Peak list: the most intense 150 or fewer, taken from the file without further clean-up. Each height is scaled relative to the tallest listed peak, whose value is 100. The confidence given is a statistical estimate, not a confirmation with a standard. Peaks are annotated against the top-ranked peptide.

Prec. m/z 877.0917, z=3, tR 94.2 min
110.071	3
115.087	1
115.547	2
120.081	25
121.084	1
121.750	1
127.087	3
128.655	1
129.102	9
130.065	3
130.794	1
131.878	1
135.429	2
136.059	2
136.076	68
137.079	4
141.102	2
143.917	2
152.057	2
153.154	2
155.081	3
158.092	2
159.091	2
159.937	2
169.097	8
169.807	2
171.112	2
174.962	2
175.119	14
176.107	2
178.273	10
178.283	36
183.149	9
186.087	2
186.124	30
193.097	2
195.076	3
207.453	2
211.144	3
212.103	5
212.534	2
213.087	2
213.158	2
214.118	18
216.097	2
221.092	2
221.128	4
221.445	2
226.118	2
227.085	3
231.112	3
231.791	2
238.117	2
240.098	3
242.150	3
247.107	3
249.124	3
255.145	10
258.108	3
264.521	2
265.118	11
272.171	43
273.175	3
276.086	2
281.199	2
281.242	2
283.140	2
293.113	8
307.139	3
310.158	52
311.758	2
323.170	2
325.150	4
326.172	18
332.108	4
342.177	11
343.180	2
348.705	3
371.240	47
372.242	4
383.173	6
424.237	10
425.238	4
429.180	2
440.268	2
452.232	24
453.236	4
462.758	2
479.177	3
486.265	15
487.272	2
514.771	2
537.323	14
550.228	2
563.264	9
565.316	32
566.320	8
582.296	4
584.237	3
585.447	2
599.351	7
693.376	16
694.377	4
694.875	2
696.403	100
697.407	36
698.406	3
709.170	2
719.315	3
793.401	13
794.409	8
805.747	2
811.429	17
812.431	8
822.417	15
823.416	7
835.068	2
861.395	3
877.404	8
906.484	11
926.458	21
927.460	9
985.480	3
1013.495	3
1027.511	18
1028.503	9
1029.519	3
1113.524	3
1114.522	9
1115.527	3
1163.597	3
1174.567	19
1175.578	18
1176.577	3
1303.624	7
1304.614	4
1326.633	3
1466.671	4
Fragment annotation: 175.119 is y1+ +R | 272.171 is y2+ +P | 371.240 is y3+ +V | 186.124 is y3++ | 486.265 is y4+ +D | 599.351 is y5+ +I | 696.403 is y6+ +P | 348.705 is y6++ | 811.429 is y7+ +D | 926.458 is y8+ +D | 1027.511 is y9+ +T | 1174.567 is y10+ +F | 1303.624 is y11+ +E | 1466.671 is y12+ +Y | 214.118 is b2+ +NV | 342.177 is b3+ +Q | 793.401 is b5+ +PK[Biotin] | 906.484 is b6+ +I | 1163.597 is b8+ +QE | 582.296 is b8++ | 158.092 is y1-NH3+ | 255.145 is y2-NH3+ | 325.150 is b3-NH3+ | 183.149 is int PI-CO | 211.144 is int PI | 213.087 is int DP | 221.128 is int FT-CO | 226.118 is int QP | 231.112 is int FT-H2O | 240.098 is int QE-H2O | 242.150 is int IQ | 249.124 is int FT | 258.108 is int QE | 265.118 is int EY-CO | 293.113 is int EY | 326.172 is int DPI | 332.108 is int TDD | 424.237 is int PK[Biotin]-CO | 425.238 is int PIDV | 452.232 is int PK[Biotin] | 479.177 is int FTDD | 565.316 is int PK[Biotin]I | 693.376 is int QPK[Biotin]I | 822.417 is int PK[Biotin]IQE | 985.480 is int PK[Biotin]IQEY | 120.081 is imm(F) | 136.076 is imm(Y) | 121.084 is imm(F) M+1 | 137.079 is imm(Y) M+1 | 273.175 is y2+ M+1 | 343.180 is b3+ M+1 | 372.242 is y3+ M+1 | 453.236 is int PK[Biotin] M+1 | 487.272 is y4+ M+1 | 566.320 is int PK[Biotin]I M+1 | 694.377 is int QPK[Biotin]I M+1 | 697.407 is y6+ M+1 | 698.406 is y6+ M+2 | 794.409 is b5+ M+1 | 812.431 is y7+ M+1 | 823.416 is int PK[Biotin]IQE M+1 | 927.460 is y8+ M+1 | 1175.578 is y10+ M+1 | 1176.577 is y10+ M+2
First choice: NVQPK[Biotin]IQEYEFTDDPIDVPR - probable
Modifications: biotinylation on K5; Formula: C117H177N29O38S; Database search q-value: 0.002; Protein match: Transcriptional adapter 3 (Tada3, Q8R0L9); Organism: Mus musculus; Order taken from the database: N1-V2, P4-K5, Q7-E8

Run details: The sample under study is from Mus musculus. Nuclei isolated, lysed in urea, trypsin digested, biotinylated peptides enriched with anti-biotin antibody (BioSITe), C18 desalted; nanoLC-MS/MS on Orbitrap Fusion Lumos, 95 min gradient, HCD. Cleavage enzyme: trypsin. Fragmentation by HCD.